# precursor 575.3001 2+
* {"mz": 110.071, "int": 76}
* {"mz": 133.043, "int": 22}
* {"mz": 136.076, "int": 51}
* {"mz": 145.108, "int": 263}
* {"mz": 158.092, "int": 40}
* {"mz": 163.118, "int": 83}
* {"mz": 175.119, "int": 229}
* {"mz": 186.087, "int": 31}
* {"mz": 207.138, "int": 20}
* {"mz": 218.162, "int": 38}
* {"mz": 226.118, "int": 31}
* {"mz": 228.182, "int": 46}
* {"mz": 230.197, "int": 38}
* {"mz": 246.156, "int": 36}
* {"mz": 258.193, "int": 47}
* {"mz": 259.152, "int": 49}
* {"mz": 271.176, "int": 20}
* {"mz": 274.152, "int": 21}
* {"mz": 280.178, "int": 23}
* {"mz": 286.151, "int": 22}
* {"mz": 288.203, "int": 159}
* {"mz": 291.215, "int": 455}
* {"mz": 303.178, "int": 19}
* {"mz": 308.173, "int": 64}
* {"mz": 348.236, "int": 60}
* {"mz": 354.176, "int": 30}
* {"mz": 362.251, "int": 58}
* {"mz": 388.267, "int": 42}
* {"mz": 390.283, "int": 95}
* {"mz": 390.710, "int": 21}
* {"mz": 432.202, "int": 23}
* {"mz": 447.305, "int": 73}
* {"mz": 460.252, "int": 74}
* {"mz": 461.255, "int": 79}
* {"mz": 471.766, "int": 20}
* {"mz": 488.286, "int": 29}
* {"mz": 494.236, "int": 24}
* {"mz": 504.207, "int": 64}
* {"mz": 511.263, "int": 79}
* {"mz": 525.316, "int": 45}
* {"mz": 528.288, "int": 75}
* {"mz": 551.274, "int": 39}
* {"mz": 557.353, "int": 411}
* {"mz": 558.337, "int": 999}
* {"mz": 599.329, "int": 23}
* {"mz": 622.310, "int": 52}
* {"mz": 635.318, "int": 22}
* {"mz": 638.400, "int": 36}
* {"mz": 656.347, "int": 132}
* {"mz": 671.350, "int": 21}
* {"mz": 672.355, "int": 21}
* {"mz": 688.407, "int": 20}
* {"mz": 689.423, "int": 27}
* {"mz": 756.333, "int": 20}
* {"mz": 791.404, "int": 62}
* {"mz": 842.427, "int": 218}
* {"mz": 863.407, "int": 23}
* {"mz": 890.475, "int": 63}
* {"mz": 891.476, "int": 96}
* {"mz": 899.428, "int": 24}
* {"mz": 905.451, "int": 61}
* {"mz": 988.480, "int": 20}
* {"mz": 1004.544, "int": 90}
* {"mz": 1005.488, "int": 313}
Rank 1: [iTRAQ4plex]-YWGAPQQR
Estimated confidence: confident
Molecular formula: C50[13C]3H76N15[15N]O13; Theoretical neutral mass: 1148.5849 Da; Precursor mass error: +0.7 ppm; Explained intensity: 24%; Backbone bonds with an ion: 6 of 7; Protein's organism: Mus musculus; Order not shown by the fragments: P5-Q6
Peaks accounted for: 175.119 (y1) | 303.178 (y2) | 528.288 (y4) | 599.329 (y5) | 656.347 (y6) | 842.427 (y7) | 308.173 (b1) | 551.274 (b3) | 622.310 (b4) | 158.092 (y1-NH3) | 286.151 (y2-NH3) | 511.263 (y4-NH3) | 280.178 (a1) | 136.076 (Imm-Y) | 145.108 (cleaved tag)

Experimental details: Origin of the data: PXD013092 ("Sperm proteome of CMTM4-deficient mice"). The material is from Mus musculus. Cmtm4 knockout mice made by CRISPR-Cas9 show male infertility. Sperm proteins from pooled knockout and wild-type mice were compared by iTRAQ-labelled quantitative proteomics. Experimental condition: material: sperm; itraq mix: Cmtm4 knockout and wild type. Enzymatic digestion was performed using trypsin. The spectra were recorded on Q Exactive.